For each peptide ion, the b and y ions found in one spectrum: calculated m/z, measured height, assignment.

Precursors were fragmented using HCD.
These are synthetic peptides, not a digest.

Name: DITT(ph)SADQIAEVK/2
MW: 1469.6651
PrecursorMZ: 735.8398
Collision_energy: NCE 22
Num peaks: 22
147.11 300 y1
229.12 280 b2
246.18 380 y2
330.17 320 b3
375.22 330 y3
446.26 559 y4
511.18 80 b4
559.34 230 y5
598.21 60 b5
621.78 999 y11^2
669.25 60 b6
784.28 100 b7
802.43 599 y7
873.47 679 y8
912.33 70 b8
960.50 290 y9
1025.42 240 b9
1096.46 110 b10
1141.51 270 y10
1225.50 140 b11
1242.56 220 y11
1324.57 170 b12

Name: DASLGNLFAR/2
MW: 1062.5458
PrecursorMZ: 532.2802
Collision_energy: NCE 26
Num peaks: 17
175.12 60 y1
187.07 370 b2
246.16 100 y2
274.10 460 b3
387.19 40 b4
393.22 240 y3
395.73 70 y7^2
439.25 200 y8^2
444.21 30 b5
474.77 20 y9^2
506.31 110 y4
558.25 10 b6
620.35 150 y5
671.34 20 b7
677.37 999 y6
790.46 240 y7
877.49 260 y8

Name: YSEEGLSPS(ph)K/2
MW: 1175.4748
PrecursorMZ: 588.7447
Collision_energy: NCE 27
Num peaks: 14
147.11 230 y1
251.10 999 b2
314.11 50 y2
380.15 180 b3
411.16 490 y3
498.20 519 y4
507.21 100 y9^2
509.19 220 b4
611.28 70 y5
668.30 549 y6
679.29 50 b6
797.34 340 y7
926.39 340 y8
1013.42 629 y9

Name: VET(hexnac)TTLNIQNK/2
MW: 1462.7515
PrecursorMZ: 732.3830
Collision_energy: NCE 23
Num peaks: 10
147.11 60 y1
229.12 999 b2
261.16 250 y2
389.21 310 y3
502.30 220 y4
616.34 549 y5
729.43 400 y6
830.47 420 y7
931.52 350 y8
1235.65 100 y9

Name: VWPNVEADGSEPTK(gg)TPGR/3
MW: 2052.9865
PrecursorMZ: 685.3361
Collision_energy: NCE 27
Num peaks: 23
175.12 20 y1
232.14 10 y2
286.15 350 b2
329.19 220 y3
336.69 10 y5^2
430.24 190 y4
435.74 470 y7^2
572.29 20 y10^2
629.80 10 y11^2
665.32 50 y12^2
672.38 60 y5
729.84 60 y13^2
773.43 60 y6
779.38 90 y14^2
836.40 60 y15^2
870.48 460 y7
884.93 999 y16^2
999.52 50 y8
1086.55 30 y9
1143.58 120 y10
1258.60 90 y11
1329.64 90 y12
1458.68 70 y13

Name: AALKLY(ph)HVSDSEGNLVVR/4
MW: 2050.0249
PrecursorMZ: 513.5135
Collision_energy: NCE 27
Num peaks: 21
175.12 150 y1
187.13 50 y3^2
243.67 40 y4^2
256.17 30 b3
274.19 929 y2
373.26 999 y3
439.22 40 b7^2
486.34 320 y4
488.75 30 b8^2
532.27 30 b9^2
560.27 30 b15^3
589.78 170 b10^2
600.38 50 y5
633.30 380 b11^2
657.40 60 y6
697.82 380 b12^2
726.33 470 b13^2
783.35 779 b14^2
839.90 120 b15^2
877.43 30 b7
976.50 60 b8

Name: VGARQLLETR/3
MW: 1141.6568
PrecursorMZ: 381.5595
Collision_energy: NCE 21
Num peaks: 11
157.10 20 b2
259.65 10 y4^2
276.17 70 y2
313.19 20 b6^2
405.21 130 y3
458.27 10 y7^2
493.79 140 y8^2
512.29 20 b5
518.29 80 y4
522.30 999 y9^2
625.38 60 b6

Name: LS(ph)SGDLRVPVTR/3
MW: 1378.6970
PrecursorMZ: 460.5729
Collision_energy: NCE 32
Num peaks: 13
175.12 110 y1
236.65 10 y4^2
276.17 20 y2
281.09 20 b2
364.23 20 y6^2
375.24 10 y3
420.77 999 y7^2
472.29 150 y4
478.29 40 y8^2
506.80 110 y9^2
550.31 220 y10^2
571.36 80 y5
633.81 10 y11^2

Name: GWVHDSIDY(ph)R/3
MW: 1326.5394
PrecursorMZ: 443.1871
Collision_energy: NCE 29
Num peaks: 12
175.12 180 y1
244.11 270 b2
418.15 789 y2
480.24 30 b4
493.19 679 y7^2
533.18 999 y3
542.73 470 y8^2
595.26 20 b5
646.26 110 y4
682.29 230 b6
733.29 270 y5
848.32 679 y6

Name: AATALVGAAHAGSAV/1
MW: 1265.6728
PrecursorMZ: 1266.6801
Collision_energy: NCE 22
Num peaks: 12
541.27 659 y6
612.31 260 y7
683.35 100 y8
726.41 110 b9
740.37 569 y9
839.44 150 y10
863.47 709 b10
934.51 999 b11
991.53 320 b12
1078.56 410 b13
1124.61 100 y13
1149.60 699 b14

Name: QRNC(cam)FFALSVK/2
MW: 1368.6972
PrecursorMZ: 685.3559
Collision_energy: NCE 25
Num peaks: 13
147.11 999 y1
246.18 360 y2
333.21 470 y3
462.71 280 b7^2
517.33 120 y5
519.25 250 b8^2
562.77 260 b9^2
621.33 160 y10^2
853.38 200 b6
924.41 270 b7
1037.50 390 b8
1124.53 480 b9
1223.60 629 b10

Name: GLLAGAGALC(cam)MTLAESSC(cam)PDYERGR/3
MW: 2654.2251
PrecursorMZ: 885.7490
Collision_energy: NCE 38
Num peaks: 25
171.11 539 b2
175.12 420 y1
232.14 390 y2
284.20 689 b3
340.68 160 y5^2
388.24 250 y3
412.26 80 b5
446.72 70 y7^2
526.73 90 y8^2
613.76 160 y10^2
680.35 999 y5
713.80 140 y12^2
770.35 130 y13^2
820.87 180 y14^2
892.43 210 y7
966.41 330 y16^2
1022.95 170 y17^2
1052.46 70 y8
1058.47 100 y18^2
1086.98 400 y19^2
1122.50 150 y20^2
1151.01 330 y21^2
1186.53 270 y22^2
1226.52 70 y10
1426.60 130 y12